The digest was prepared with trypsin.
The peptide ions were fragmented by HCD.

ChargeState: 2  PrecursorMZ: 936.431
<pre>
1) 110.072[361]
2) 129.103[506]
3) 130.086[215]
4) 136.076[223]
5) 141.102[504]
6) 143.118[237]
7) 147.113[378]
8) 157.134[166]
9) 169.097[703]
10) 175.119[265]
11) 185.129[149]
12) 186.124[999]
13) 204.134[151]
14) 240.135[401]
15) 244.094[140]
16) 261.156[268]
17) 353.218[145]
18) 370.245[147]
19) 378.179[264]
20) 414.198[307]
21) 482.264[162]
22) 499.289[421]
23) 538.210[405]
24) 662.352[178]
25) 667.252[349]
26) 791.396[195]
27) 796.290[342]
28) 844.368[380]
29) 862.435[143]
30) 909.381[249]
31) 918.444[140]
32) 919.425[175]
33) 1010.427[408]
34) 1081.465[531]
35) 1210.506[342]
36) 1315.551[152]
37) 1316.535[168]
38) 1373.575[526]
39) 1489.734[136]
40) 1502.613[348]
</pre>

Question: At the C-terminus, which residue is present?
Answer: Lysine [K].

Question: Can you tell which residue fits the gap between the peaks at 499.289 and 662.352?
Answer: Between the peaks lies a gap of 163.063, matching tyrosine (Y), for which the residue mass is 163.063.

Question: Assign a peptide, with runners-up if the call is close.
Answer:
#1 LAK[+57.0215]EYEATLEEC[+57.0215]C[+57.0215]AK: 90%

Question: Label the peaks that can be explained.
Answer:
129.103	y1-H2O
130.086	y1-NH3
136.076	immonium Y
147.113	y1
157.134	a2
185.129	b2
353.218	b3-NH3
370.245	b3
378.179	y3
482.264	b4-NH3
499.289	b4
538.210	y4
662.352	b5
667.252	y5
791.396	b6
796.290	y6
844.368	y13++
862.435	b7
909.381	y7
1010.427	y8
1081.465	y9
1210.506	y10
1373.575	y11
1502.613	y12